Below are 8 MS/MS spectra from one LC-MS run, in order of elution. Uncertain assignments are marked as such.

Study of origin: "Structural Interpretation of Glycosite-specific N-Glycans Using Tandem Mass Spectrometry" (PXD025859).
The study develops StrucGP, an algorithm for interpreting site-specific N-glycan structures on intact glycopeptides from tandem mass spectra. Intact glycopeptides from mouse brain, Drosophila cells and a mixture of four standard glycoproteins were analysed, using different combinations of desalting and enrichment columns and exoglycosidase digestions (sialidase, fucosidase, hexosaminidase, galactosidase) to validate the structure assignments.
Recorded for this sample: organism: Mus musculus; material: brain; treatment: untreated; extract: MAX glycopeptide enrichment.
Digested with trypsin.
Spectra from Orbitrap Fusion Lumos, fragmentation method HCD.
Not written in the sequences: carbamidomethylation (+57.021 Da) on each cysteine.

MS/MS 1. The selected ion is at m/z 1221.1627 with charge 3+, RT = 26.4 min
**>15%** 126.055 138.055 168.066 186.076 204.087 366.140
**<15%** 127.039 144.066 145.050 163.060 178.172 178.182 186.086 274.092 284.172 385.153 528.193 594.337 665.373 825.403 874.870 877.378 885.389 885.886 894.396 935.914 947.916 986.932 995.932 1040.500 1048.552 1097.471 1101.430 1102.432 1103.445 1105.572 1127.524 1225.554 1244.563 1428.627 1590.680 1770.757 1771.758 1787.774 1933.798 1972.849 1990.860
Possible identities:
#1 EICSGNSSQCAPNVHK carrying about 1874 Da of N-glycan of unsettled composition - probable
Annotated peaks:
204.09 → HexNAc
138.06 → HexNAc fragment
168.07 → HexNAc-2H2O
186.08 → HexNAc-H2O
366.14 → HexHexNAc
1990.86 → Y1+
995.93 → Y1++
594.34 → y5+
1787.77 → Y0+
144.07 → HexNAc fragment
894.40 → Y0++
528.19 → Hex2HexNAc
1040.50 → y9+
665.37 → y6+
284.17 → y2+
1127.52 → y10+
825.40 → y7+
1097.47 → Y2++
385.15 → b3-H2O+

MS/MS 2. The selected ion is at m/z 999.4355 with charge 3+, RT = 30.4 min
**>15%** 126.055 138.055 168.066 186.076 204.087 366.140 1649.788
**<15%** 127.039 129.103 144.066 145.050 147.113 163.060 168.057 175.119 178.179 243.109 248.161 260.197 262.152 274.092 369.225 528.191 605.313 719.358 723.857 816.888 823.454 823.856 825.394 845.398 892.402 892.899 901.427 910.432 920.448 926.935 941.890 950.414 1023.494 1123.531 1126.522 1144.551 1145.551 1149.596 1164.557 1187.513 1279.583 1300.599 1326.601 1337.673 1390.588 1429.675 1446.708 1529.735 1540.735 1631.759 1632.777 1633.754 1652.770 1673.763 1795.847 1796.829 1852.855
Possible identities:
#1 NQKDEINETDLK carrying about 1550 Da of N-glycan of unsettled composition - probable
Annotated peaks:
138.06 → HexNAc fragment
204.09 → HexNAc
168.07 → HexNAc-2H2O
186.08 → HexNAc-H2O
366.14 → HexHexNAc
1649.79 → Y1+
1446.71 → Y0+
144.07 → HexNAc fragment
825.39 → Y1++
129.10 → y1-H2O+
260.20 → y2+
243.11 → b2+
723.86 → Y0++
147.11 → y1+
926.94 → Y2++
1187.51 → b10+
719.36 → y6+
528.19 → Hex2HexNAc
605.31 → y5+
1852.86 → Y2+
1795.85 → Y1+Fuc+
1300.60 → b11+

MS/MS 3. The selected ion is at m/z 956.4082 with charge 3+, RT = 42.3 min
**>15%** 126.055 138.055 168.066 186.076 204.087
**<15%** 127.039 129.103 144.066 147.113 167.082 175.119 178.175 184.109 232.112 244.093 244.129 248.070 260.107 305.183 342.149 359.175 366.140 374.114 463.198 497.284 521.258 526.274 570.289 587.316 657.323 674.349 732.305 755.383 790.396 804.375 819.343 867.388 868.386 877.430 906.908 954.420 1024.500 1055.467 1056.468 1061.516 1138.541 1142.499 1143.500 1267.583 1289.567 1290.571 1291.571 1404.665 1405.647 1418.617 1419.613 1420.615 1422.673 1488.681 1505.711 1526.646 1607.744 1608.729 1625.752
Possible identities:
#1 QMVENFSPNQTK with an N-glycan of about 1445 Da, composition not settled - probable
Annotated peaks:
204.09 → HexNAc
138.06 → HexNAc fragment
186.08 → HexNAc-H2O
168.07 → HexNAc-2H2O
1625.75 → Y1+
144.07 → HexNAc fragment
129.10 → y1-H2O+
366.14 → HexHexNAc
1422.67 → Y0+
587.32 → y5+
570.29 → y5-NH3+
260.11 → b2+
732.31 → b6-NH3+
244.09 → int EN
674.35 → y6+
359.18 → b3+
232.11 → a2+
147.11 → y1+
657.32 → y6-NH3+
342.15 → b3-NH3+
819.34 → b7-NH3+

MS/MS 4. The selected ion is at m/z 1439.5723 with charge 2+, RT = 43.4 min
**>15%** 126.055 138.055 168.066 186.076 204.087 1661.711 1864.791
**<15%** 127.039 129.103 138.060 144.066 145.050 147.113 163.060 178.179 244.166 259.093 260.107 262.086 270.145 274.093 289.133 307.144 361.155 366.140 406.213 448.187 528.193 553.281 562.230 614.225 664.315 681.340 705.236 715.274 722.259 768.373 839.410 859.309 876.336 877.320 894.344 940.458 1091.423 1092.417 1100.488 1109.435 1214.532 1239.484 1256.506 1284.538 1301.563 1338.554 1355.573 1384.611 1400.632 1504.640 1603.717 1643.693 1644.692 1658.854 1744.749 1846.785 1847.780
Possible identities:
#1 TCVSN[+1216.4229]CTASQFVCK - probable
Intensity explained: 84% | Bond coverage: 12 of 13 | Stretches of unproven order: T1-C2
Annotated peaks:
204.09 → HexNAc
138.06 → HexNAc fragment
168.07 → HexNAc-2H2O
1864.79 → Y1+
186.08 → HexNAc-H2O
1661.71 → Y0+
768.37 → y6+
366.14 → HexHexNAc
307.14 → y2+
839.41 → y7+
940.46 → y8+
262.09 → b2+
553.28 → y4+
1100.49 → y9+
144.07 → HexNAc fragment
1301.56 → y11+
681.34 → y5+
406.21 → y3+
528.19 → Hex2HexNAc
1214.53 → y10+
361.16 → b3+
129.10 → y1-H2O+
1256.51 → b11+
1400.63 → y12+
664.32 → y5-NH3+
147.11 → y1+
1239.48 → b11-NH3+
722.26 → b6+
562.23 → b5+
1284.54 → y11-NH3+
1109.44 → b10+
894.34 → b8+
1355.57 → b12+
705.24 → b6-NH3+
877.32 → b8-NH3+
289.13 → y2-H2O+
448.19 → b4+
1338.55 → b12-NH3+
876.34 → b8-H2O+
1092.42 → b10-NH3+
260.11 → int CV
1091.42 → b10-H2O+

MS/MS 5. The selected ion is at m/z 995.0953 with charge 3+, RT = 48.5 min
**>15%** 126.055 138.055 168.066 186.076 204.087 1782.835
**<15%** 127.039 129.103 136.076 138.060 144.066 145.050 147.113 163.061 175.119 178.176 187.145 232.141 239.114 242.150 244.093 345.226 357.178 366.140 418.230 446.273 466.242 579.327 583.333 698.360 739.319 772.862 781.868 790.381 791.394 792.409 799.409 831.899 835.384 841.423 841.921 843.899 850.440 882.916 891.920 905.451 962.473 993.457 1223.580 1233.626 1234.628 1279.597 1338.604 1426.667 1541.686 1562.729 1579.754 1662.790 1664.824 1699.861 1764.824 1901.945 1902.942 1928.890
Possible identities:
#1 IQDFN[+1403.5073]YTDHTLGR - probable
Intensity explained: 74% | Bond coverage: 10 of 12 | Stretches of unproven order: I1-Q2, F4-N5
Annotated peaks:
204.09 → HexNAc
138.06 → HexNAc fragment
168.07 → HexNAc-2H2O
186.08 → HexNAc-H2O
1782.84 → Y1+
583.33 → y5+
891.92 → Y1++
144.07 → HexNAc fragment
366.14 → HexHexNAc
1579.75 → Y0+
790.38 → Y0++
799.41 → y7+
1928.89 → Y1+Fuc+
962.47 → y8+
175.12 → y1+
232.14 → y2+
239.11 → int HT
446.27 → y4+
242.15 → b2+
698.36 → y6+
357.18 → b3+
993.46 → Y2++
136.08 → immonium Y
345.23 → y3+
1338.60 → y11+
244.09 → int QD
1223.58 → y10+

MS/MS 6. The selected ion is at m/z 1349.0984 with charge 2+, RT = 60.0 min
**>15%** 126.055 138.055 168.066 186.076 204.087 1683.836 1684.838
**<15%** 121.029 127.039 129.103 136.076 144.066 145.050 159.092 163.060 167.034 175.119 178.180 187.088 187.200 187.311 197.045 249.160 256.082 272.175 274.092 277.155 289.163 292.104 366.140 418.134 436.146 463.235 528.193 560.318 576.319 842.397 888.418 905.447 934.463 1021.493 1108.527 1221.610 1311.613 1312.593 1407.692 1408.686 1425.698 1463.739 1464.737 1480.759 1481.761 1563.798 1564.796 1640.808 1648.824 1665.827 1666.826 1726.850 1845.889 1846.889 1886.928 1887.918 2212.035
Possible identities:
#1 LYWISSGNGTINR carrying about 1216 Da of N-glycan of unsettled composition - probable
Annotated peaks:
204.09 → HexNAc
138.06 → HexNAc fragment
1683.84 → Y1+
168.07 → HexNAc-2H2O
186.08 → HexNAc-H2O
366.14 → HexHexNAc
1481.76 → Y0+ 13C
144.07 → HexNAc fragment
159.09 → immonium W
1480.76 → Y0+
463.24 → b3+
175.12 → y1+
1887.92 → Y2+ 13C
277.16 → b2+
249.16 → a2+
528.19 → Hex2HexNAc
136.08 → immonium Y
289.16 → y2+
905.45 → y9+
560.32 → y5+
1886.93 → Y2+
576.32 → b4+
888.42 → y9-NH3+

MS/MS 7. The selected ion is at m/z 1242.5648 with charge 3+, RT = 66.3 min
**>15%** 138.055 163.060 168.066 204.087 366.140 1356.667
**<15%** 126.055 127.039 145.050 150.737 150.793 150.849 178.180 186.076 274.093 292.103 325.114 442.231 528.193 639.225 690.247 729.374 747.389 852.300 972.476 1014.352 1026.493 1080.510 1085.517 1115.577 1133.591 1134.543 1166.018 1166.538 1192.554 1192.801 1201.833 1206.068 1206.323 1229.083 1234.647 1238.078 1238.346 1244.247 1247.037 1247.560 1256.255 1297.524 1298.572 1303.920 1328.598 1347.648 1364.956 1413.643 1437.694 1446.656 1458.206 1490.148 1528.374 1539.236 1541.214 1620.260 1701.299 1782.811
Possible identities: not identified

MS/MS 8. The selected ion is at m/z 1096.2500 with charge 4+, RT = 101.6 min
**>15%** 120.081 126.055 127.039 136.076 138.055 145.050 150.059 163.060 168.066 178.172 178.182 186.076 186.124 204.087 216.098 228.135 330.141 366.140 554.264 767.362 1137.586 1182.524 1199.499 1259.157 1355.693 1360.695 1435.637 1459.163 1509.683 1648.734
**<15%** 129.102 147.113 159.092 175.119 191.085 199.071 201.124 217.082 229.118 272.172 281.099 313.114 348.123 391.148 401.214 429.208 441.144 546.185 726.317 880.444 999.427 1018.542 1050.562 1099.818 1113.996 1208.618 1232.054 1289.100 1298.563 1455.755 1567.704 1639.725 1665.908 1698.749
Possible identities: unknown